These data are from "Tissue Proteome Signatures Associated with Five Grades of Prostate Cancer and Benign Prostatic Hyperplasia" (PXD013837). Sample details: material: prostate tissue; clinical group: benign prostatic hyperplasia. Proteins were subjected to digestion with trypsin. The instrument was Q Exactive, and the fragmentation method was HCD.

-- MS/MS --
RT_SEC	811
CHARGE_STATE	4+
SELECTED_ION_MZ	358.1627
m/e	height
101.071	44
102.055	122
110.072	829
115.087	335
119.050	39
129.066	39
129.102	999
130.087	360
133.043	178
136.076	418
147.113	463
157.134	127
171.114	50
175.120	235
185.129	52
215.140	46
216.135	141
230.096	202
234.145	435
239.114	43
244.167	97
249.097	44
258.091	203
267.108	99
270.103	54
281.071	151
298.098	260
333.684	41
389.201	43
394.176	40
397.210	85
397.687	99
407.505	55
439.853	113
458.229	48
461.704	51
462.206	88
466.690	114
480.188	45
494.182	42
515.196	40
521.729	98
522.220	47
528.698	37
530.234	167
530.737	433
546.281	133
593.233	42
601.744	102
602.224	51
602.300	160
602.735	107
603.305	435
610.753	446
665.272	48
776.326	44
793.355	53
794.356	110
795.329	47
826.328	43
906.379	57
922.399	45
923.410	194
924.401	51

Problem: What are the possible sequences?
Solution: LPC[Carbamidomethyl]HENREC[Carbamidomethyl]SK (99%)

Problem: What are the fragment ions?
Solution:
* 102.055 = immonium E
* 110.072 = immonium H
* 129.102 = y1-H2O
* 130.087 = y1-NH3
* 133.043 = immonium C(cam)
* 147.113 = y1
* 216.135 = y2-H2O
* 234.145 = y2
* 394.176 = y3
* 461.704 = y7^2
* 521.729 = y8-NH3^2
* 530.234 = y8^2
* 601.744 = y9-NH3^2
* 776.326 = y6-NH3
* 793.355 = y6
* 922.399 = y7

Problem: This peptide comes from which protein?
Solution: Isoform C of Fibulin-1 (FBLN1, P23142-4), residues 571 to 581.